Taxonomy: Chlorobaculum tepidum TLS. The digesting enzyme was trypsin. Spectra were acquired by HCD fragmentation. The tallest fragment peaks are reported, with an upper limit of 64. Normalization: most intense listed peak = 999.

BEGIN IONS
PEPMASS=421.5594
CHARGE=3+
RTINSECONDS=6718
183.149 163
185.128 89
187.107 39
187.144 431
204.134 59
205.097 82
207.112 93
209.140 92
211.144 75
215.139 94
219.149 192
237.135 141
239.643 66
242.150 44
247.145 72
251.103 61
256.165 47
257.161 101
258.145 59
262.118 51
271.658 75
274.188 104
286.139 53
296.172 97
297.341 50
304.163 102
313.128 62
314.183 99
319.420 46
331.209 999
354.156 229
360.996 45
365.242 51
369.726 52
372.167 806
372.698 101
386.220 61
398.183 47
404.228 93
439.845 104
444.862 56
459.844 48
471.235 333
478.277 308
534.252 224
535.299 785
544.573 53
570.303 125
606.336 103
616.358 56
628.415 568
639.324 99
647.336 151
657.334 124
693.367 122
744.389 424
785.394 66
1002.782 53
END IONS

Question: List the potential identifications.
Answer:
  SFHVVSAGFGVR - 99%

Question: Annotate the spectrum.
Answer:
331.209	y3
372.167	b3
535.299	y5
471.235	b4
478.277	y4
354.156	b3-H2O
237.135	int(HV)
570.303	b5
657.334	b6
693.367	y7
274.188	y2
606.336	y6
257.161	y2-NH3
639.324	b6-H2O
314.183	y3-NH3
207.112	a2
209.140	int(HV-CO)
205.097	int(GF)
239.643	y4++
785.394	b8
258.145	int(VSA)
262.118	int(GFG)
187.107	int(VS)

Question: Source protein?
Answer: Demethylmenaquinone methyltransferase (menG, Q8KF69), residues 125 to 136.

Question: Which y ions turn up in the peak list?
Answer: y2, y3, y4, y5, y6 and y7.

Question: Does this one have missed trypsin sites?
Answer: No.